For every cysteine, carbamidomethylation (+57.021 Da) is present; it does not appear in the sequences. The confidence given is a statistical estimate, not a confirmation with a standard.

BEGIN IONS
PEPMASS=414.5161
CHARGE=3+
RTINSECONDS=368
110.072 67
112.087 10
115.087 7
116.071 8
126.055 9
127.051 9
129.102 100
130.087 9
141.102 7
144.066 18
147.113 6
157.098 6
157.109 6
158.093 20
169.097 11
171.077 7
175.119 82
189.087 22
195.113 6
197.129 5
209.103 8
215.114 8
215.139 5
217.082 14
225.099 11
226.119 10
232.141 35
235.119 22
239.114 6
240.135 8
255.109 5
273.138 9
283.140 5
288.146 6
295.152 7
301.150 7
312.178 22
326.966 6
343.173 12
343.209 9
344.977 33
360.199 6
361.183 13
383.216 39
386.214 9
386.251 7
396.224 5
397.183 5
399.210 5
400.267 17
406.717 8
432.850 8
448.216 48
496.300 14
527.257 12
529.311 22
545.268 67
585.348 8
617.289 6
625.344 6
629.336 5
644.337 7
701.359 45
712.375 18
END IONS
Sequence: APHSCGSPSEGR
Confidence: 0.99
Elemental formula: C48H76N18O19S
Calculated monoisotopic mass: 1240.5255 Da
Share of listed intensity explained: 40%
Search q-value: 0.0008
Protein: Tensin-2 (Tns2, Q8CGB6)
Organism: Mus musculus
Observed mass: 1240.526 Da
Stretches of unproven order: A1-P2, H3-S7
Peaks accounted for:
* 175.119 = y1
* 545.268 = y5
* 110.072 = H immonium
* 448.216 = y4
* 232.141 = y2
* 158.093 = y1-NH3
* 361.183 = y3
* 343.173 = y3-H2O
* 527.257 = y5-H2O
* 169.097 = b2
* 112.087 = R-NH3 immonium
* 273.138 = y5²⁺
* 215.114 = y2-NH3
* 141.102 = a2
* 288.146 = b3-H2O
* 157.109 = y1-H2O

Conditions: The sample is from Mus musculus. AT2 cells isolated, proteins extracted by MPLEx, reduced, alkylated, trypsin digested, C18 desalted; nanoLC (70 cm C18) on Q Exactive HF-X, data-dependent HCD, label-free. Sample details: strain: C57BL/6J; material: isolated lung alveolar type 2 cells; genotype: Sftpc I73T knock-in (I73T/CreERT). Proteins were cut into peptides with trypsin. Tandem mass spectra were obtained by HCD.